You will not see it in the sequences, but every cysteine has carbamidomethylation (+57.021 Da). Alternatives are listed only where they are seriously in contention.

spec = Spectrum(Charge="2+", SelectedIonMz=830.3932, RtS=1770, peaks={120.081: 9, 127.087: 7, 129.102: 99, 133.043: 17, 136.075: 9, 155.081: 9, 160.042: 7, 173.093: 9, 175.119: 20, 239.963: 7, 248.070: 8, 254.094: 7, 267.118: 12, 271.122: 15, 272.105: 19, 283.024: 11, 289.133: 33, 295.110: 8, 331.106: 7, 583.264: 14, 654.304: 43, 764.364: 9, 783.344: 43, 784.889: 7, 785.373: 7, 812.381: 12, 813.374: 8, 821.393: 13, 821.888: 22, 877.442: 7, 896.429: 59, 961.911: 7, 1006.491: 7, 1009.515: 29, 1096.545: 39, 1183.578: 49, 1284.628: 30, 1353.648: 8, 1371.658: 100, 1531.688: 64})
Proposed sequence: KCSTSSLLEACTFR
Confidence in the match: 0.99
PTMs: only the fixed ones
Formula: C68H114N20O24S2
Calculated mass: 1658.7756 Da
Mass error: -2.3 ppm
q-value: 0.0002
Stretches of unproven order: C11-F13
Fragment annotation: imm F = 120.081 | imm C(cam) = 133.043 | y1+ = 175.119 | internal CS = 248.070 | b2-H2O+ = 271.122 | b2-NH3+ = 272.105 | b2+ = 289.133 | y4+ = 583.264 | y5+ = 654.304 | b7+ = 764.364 | y6+ = 783.344 | precursor-H2O++ = 821.393 | precursor-NH3++ = 821.888 | b8+ = 877.442 | y7+ = 896.429 | b9+ = 1006.491 | y8+ = 1009.515 | y9+ = 1096.545 | y10+ = 1183.578 | y11+ = 1284.628 | y12-H2O+ = 1353.648 | y12+ = 1371.658 | y13+ = 1531.688

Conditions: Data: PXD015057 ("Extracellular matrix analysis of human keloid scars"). The biological material was derived from Homo sapiens. Conditions of this sample: material: dermis (de-epithelialized skin); extract: 0.5 M sodium chloride (loosely bound ECM fraction). Peptides were generated by digestion with trypsin. What were the spectra measured on? Q Exactive.